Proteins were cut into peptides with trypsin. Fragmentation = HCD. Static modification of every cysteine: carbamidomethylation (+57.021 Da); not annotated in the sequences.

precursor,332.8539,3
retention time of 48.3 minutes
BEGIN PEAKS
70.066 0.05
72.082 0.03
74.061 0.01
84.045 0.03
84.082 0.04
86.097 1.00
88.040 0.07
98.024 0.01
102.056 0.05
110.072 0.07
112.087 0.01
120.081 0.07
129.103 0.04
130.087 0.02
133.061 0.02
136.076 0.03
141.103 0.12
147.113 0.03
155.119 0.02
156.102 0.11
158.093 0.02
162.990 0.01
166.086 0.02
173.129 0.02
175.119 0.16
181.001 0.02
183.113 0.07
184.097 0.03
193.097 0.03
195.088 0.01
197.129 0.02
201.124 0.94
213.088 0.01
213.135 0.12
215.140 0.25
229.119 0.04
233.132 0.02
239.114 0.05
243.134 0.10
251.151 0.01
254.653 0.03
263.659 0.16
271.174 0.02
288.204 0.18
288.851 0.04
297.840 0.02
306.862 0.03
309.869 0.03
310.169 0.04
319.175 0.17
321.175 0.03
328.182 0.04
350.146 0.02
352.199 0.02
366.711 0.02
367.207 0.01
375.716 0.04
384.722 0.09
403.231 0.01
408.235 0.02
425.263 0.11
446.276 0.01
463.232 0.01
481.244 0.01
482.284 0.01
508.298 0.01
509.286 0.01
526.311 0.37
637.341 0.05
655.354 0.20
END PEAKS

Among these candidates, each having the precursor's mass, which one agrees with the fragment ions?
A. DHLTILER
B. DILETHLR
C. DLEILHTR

Option: B; peptide: DILETHLR. How many b and y ions does each candidate match? 1 for A, 10 for B and 5 for C.

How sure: high, 99%
Peak assignments: 74.061: imm. T | 84.045: imm. E-H2O | 86.097: imm. L/I | 88.040: a1+ | 102.056: imm. E | 110.072: imm. H | 112.087: imm. R-NH3 | 158.093: y1-NH3+ | 175.119: y1+ | 201.124: a2+ | 213.135: y3++ | 215.140: internal-LE-CO | 229.119: b2+ | 239.114: internal-TH | 243.134: internal-LE | 251.151: internal-HL | 254.653: y4-H2O++ | 263.659: y4++ | 271.174: y2-NH3+ | 288.204: y2+ | 319.175: y5-H2O++ | 328.182: y5++ | 352.199: internal-THL | 375.716: y6-H2O++ | 384.722: y6++ | 408.235: y3-NH3+ | 425.263: y3+ | 481.244: internal-LETH | 508.298: y4-H2O+ | 509.286: y4-NH3+ | 526.311: y4+ | 637.341: y5-H2O+ | 655.354: y5+